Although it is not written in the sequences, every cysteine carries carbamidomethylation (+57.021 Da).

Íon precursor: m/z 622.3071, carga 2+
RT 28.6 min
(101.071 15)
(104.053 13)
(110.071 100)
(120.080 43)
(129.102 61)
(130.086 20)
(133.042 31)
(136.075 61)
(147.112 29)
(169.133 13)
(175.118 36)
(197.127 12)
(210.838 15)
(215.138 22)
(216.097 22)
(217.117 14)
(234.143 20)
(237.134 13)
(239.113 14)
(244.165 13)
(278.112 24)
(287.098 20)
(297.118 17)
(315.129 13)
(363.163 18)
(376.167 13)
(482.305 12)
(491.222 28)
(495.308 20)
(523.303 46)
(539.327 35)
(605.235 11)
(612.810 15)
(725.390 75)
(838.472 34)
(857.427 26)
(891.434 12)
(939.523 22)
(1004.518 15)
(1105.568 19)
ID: SGCTLGEGPPLR
Match probability: 99%
Mods: only the fixed ones
Molecular formula: C51H86N16O18S
Precursor error: -2.4 ppm
Matched intensity: 24%
Neutral mass: 1242.600 Da
Peptide ends: one end was not made by the enzyme
Order taken from the database: S1-C3, G6-E7, P9-L11
Marked peaks:
(101.071 15) <?>
(104.053 13) <?>
(110.071 100) <?>
(120.080 43) <?>
(129.102 61) <?>
(130.086 20) <?>
(133.042 31) <Imm-C(cam)>
(136.075 61) <?>
(147.112 29) <?>
(169.133 13) <?>
(175.118 36) <y1>
(197.127 12) <?>
(210.838 15) <?>
(215.138 22) <?>
(216.097 22) <?>
(217.117 14) <?>
(234.143 20) <?>
(237.134 13) <?>
(239.113 14) <?>
(244.165 13) <?>
(278.112 24) <?>
(287.098 20) <?>
(297.118 17) <?>
(315.129 13) <?>
(363.163 18) <?>
(376.167 13) <?>
(482.305 12) <y4>
(491.222 28) <?>
(495.308 20) <?>
(523.303 46) <?>
(539.327 35) <y5>
(605.235 11) <?>
(612.810 15) <?>
(725.390 75) <y7>
(838.472 34) <y8>
(857.427 26) <?>
(891.434 12) <?>
(939.523 22) <y9>
(1004.518 15) <?>
(1105.568 19) <?>

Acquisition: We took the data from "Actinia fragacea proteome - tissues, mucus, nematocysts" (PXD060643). In terms of species, the sample is from Actinia fragacea. Sample details: extract: SDT buffer protein extract, trypsin digest. Protein cleavage by trypsin. Acquired on Q Exactive HF.